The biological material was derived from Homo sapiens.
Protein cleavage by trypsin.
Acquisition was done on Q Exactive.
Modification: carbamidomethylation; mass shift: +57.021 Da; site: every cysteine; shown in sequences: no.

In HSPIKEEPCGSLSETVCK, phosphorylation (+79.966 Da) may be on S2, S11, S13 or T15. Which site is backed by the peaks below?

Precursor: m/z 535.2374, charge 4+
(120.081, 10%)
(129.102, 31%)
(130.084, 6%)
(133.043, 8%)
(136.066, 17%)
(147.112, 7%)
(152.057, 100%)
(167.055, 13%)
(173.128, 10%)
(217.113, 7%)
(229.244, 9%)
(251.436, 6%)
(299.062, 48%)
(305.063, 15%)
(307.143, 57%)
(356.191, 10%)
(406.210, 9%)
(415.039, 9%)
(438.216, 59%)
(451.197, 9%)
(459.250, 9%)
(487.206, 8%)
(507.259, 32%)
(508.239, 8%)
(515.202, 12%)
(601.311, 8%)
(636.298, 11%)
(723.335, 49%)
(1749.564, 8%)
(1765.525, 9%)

Placement on S2 fits b2 at 305.063, b7^2+ at 451.197 and b4 at 515.202; placement on S11 does not. b2 at 305.063, b4 at 515.202 and y6 at 723.335: consistent with S2, not with S13. Localization to S2 is in line with b2 at 305.063, y4 at 507.259 and y6 at 723.335; localization to T15 is not. Answer: S2 (HS[+79.9663]PIKEEPCGSLSETVCK).

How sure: confident, 99%
Labelled peaks: 147.11 (y1); 307.14 (y2); 406.21 (y3); 507.26 (y4); 636.30 (y5); 723.34 (y6); 305.06 (b2); 515.20 (b4); 451.20 (b7^2+); 129.10 (y1-H2O); 130.08 (y1-NH3); 487.21 (a4); 133.04 (imm(C(cam)))